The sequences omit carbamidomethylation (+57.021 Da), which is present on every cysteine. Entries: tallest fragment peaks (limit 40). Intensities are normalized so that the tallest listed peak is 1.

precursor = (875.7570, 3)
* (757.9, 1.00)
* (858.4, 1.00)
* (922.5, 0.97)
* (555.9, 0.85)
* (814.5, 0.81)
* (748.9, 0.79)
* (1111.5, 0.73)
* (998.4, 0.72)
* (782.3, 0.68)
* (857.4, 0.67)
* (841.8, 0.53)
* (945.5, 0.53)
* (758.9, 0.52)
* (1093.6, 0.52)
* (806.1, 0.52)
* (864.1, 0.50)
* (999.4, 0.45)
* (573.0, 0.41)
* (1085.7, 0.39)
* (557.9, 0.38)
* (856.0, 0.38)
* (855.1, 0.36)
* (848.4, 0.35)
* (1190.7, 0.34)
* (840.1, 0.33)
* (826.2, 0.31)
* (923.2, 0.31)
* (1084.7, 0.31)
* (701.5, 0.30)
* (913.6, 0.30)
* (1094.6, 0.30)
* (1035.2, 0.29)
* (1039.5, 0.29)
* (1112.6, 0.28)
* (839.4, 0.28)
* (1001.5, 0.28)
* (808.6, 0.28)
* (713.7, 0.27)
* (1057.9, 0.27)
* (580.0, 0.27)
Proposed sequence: SDLSHGANFAITGATALDTPYFEAR
Confidence: good, 90%
Lower-ranked matches: none close
Calculated mass: 2624.2507 Da; Precursor error: -0.6 ppm; Matched intensity: 34%; Bond coverage: 4 of 24; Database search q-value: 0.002; Neutral mass: 2624.249 Da; Order not fixed by the main ion series: S1-D2, L3-A16, D18-E23, A24-R25
Labelled peaks: 713.7 [b15-H2O++ or b15-NH3++], 757.9 [b16++], 782.3 [y6 or b8], 808.6 [y23+++], 814.5 [b17++], 922.5 [y17++ or b19++], 998.4 [y8], 999.4 [y8 M+1], 1111.5 [y9], 1112.6 [y9 M+1], 1190.7 [b23++]

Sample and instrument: The proteins underwent trypsin digestion. Fragmentation = CID. Fragment masses are of low resolution, good to about 0.5 m/z.